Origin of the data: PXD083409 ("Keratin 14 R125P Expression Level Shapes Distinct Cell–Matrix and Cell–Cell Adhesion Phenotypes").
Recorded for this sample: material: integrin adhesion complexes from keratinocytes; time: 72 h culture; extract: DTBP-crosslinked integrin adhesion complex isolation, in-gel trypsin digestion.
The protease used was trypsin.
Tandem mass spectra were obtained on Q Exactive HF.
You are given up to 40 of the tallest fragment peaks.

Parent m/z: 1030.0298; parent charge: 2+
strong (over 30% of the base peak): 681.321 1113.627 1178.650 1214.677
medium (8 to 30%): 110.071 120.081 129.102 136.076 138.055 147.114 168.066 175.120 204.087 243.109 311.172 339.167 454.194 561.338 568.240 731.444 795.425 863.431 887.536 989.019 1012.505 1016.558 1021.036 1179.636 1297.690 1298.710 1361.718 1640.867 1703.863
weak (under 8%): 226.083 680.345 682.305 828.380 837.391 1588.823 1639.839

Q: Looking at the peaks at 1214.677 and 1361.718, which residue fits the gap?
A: The distance between the peaks is 147.041, which fits the residue mass of methionine (M) with oxidation, 147.035.

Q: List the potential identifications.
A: QNIDNLM[Oxidation]TPEGVGLTTALR
How sure: 99%
Alternative assignments: -

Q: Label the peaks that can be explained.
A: y1 at 175.120 | b2-NH3 at 226.083 | b2 at 243.109 | b3-NH3 at 339.167 | b4-NH3 at 454.194 | y5 at 561.338 | b5-NH3 at 568.240 | b6-H2O at 680.345 | b6-NH3 at 681.321 | y7 at 731.444 | y9 at 887.536 | precursor-H2O²⁺ at 1021.036 | y11 at 1113.627 | y12 at 1214.677 | y13 at 1361.718 | y15 at 1588.823 | y16 at 1703.863

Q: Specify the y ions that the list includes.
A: y1, y5, y7, y9, y11, y12, y13, y15 and y16.